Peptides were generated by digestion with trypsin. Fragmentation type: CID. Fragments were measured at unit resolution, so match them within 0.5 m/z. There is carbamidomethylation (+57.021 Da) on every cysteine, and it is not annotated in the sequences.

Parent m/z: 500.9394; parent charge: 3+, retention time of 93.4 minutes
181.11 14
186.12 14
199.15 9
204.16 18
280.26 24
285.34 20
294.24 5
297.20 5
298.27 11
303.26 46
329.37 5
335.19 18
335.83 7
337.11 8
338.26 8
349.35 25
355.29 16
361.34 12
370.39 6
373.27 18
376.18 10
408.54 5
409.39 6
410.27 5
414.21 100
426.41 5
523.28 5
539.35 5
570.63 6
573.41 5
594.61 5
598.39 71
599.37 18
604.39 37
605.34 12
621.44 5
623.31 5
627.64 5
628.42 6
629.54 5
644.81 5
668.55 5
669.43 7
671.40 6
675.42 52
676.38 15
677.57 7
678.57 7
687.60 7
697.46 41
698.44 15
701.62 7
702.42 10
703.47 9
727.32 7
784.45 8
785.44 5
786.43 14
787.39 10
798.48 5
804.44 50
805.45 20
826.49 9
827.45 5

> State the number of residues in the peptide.
It contains 13 residues.

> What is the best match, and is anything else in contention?
SHLFLVEANETLK
Conf.: 99%
Next best: none in contention

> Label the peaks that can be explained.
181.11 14 ?
186.12 14 ?
199.15 9 ?
204.16 18 ?
280.26 24 ?
285.34 20 ?
294.24 5 ?
297.20 5 ?
298.27 11 ?
303.26 46 ?
329.37 5 ?
335.19 18 ?
335.83 7 ?
337.11 8 ?
338.26 8 b3 or y6²⁺
349.35 25 b6²⁺
355.29 16 ?
361.34 12 y3
370.39 6 ?
373.27 18 ?
376.18 10 ?
408.54 5 ?
409.39 6 ?
410.27 5 ?
414.21 100 b7²⁺
426.41 5 ?
523.28 5 ?
539.35 5 ?
570.63 6 ?
573.41 5 ?
594.61 5 ?
598.39 71 b5
599.37 18 b5+i
604.39 37 y5
605.34 12 y5+i
621.44 5 b11²⁺
623.31 5 ?
627.64 5 ?
628.42 6 ?
629.54 5 ?
644.81 5 ?
668.55 5 ?
669.43 7 ?
671.40 6 ?
675.42 52 y6
676.38 15 y6+i
677.57 7 ?
678.57 7 ?
687.60 7 ?
697.46 41 b6
698.44 15 b6+i
701.62 7 ?
702.42 10 ?
703.47 9 ?
727.32 7 ?
784.45 8 ?
785.44 5 ?
786.43 14 y7-H2O
787.39 10 ?
798.48 5 ?
804.44 50 y7
805.45 20 y7+i
826.49 9 b7
827.45 5 b7+i

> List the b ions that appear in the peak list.
b5, b6, b7 and b11.